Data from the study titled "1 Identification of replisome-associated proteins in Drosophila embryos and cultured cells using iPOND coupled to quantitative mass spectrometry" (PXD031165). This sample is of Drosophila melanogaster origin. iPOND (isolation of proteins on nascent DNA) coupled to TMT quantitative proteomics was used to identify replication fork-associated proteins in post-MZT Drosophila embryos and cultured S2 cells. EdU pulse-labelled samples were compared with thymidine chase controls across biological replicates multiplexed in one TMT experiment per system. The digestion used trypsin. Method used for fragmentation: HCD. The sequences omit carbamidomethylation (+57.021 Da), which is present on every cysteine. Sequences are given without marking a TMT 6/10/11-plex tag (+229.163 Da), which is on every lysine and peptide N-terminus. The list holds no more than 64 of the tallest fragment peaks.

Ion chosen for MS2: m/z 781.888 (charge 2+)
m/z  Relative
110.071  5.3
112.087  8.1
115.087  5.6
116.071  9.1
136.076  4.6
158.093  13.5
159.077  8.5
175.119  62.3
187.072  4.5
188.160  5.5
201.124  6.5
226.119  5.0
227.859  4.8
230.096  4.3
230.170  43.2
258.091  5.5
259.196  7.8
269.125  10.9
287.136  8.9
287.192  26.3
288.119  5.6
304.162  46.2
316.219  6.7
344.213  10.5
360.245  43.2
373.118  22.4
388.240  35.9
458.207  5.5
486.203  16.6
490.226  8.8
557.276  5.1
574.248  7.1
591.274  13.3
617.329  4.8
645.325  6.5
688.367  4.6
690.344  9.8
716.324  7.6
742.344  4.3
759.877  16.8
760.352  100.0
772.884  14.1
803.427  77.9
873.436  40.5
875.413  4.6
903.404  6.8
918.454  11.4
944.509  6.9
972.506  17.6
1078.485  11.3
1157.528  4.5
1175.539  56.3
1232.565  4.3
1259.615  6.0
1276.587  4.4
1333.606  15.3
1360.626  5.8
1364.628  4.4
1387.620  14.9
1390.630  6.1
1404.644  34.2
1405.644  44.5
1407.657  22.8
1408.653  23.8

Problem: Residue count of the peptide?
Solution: 12 amino acid residues.

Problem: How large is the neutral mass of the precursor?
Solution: Subtract 1.00728 from the m/z and multiply the result by 2: 1561.761 Da.

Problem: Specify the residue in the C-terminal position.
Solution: Arginine, i.e. R.

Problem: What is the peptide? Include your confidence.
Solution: GTPCDLVTGEER (0.99)

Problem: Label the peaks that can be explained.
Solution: 175.119 is y1+, 304.162 is y2+, 490.226 is y4+, 591.274 is y5+, 690.344 is y6+, 803.427 is y7+, 918.454 is y8+, 1078.485 is y9+, 1175.539 is y10+, 1276.587 is y11+, 287.192 is b1+, 388.240 is b2+, 645.325 is b4+, 760.352 is b5+, 873.436 is b6+, 972.506 is b7+, 1259.615 is b10+, 158.093 is y1-NH3+, 287.136 is y2-NH3+, 574.248 is y5-NH3+, 1157.528 is y10-H2O+, 742.344 is b5-H2O+, 259.196 is a1+, 360.245 is a2+, 617.329 is a4+, 944.509 is a7+, 772.884 is precursor-H2O++, 159.077 is int TG, 187.072 is int GE, 201.124 is int VT, 230.096 is int PC-CO, 258.091 is int PC, 288.119 is int TGE, 373.118 is int PCD, 486.203 is int PCDL, 112.087 is R-NH3 immonium, 230.170 is tag ion